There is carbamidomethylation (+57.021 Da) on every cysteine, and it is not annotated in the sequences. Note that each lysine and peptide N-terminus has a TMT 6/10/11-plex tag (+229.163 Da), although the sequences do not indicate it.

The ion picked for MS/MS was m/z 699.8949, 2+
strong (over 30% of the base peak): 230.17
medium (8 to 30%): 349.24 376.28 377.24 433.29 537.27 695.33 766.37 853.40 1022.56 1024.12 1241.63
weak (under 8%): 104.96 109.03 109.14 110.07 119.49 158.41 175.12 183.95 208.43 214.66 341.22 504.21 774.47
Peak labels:
* 376.28 = y(1)
* 433.29 = y(2)
* 377.24 = b(1)
* 537.27 = b(2)
* 695.33 = b(4)
* 766.37 = b(5)
* 853.40 = b(6)
* 349.24 = a(1)
* 230.17 = whole tag
Call: FCSAASIGK 99%
Modifications: only the fixed ones | Calculated monoisotopic mass: 1397.7743 Da | Source protein: Cyclin-G-associated kinase (GAK, O14976) | Location: 101-109 | Protein's organism: Homo sapiens | Neutral mass: 1397.775 Da | Residues whose order the peaks leave open: S3-A4

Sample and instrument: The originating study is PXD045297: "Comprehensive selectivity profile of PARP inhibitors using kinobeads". This one is from Homo sapiens. Recorded for this sample: material: lysate mix of HEK293, K-562, HepG2 cells and placenta; method: kinobeads pull-down, TMT labelled. Cleavage enzyme: trypsin.